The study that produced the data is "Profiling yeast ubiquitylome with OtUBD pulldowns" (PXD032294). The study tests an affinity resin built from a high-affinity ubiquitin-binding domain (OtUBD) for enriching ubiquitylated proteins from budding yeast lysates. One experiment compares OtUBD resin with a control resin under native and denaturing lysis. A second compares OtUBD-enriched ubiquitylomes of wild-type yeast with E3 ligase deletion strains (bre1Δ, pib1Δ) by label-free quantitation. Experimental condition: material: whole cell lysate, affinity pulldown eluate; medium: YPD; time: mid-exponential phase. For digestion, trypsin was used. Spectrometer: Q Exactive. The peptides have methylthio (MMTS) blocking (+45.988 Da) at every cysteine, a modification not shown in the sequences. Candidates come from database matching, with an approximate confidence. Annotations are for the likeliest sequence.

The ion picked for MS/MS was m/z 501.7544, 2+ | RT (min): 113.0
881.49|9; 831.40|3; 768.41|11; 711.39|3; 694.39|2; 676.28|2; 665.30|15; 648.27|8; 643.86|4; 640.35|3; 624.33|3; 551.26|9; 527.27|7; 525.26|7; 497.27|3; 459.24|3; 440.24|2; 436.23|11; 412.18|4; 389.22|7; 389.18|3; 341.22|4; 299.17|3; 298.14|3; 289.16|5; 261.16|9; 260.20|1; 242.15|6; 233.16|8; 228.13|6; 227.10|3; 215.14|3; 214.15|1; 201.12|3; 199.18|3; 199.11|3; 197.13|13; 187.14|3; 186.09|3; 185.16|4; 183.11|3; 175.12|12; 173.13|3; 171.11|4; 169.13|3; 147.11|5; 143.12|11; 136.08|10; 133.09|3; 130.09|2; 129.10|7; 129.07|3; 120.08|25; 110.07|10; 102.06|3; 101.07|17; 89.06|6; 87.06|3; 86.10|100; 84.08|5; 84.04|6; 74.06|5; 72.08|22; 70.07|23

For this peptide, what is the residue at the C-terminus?
R, that is, arginine.

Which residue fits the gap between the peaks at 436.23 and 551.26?
The gap is 115.03, which matches aspartate (D), residue mass 115.03.

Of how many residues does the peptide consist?
8 amino acid residues.

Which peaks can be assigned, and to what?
[(175.12, "y1"), (289.16, "y2"), (436.23, "y3"), (551.26, "y4"), (665.30, "y5"), (648.27, "y5-NH3"), (84.04, "a1"), (197.13, "a2"), (228.13, "LN internal"), (341.22, "ILN internal"), (86.10, "immonium L/I"), (87.06, "immonium N"), (101.07, "immonium Q"), (120.08, "immonium F")]

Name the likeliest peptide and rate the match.
[Gln->pyro-Glu]-QILNDFNR (99%)

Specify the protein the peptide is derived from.
Nucleolar GTP-binding protein 2 (NOG2, P53742), residues 452 to 459.

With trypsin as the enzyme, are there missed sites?
Zero missed sites.

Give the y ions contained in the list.
y1, y2, y3, y4 and y5.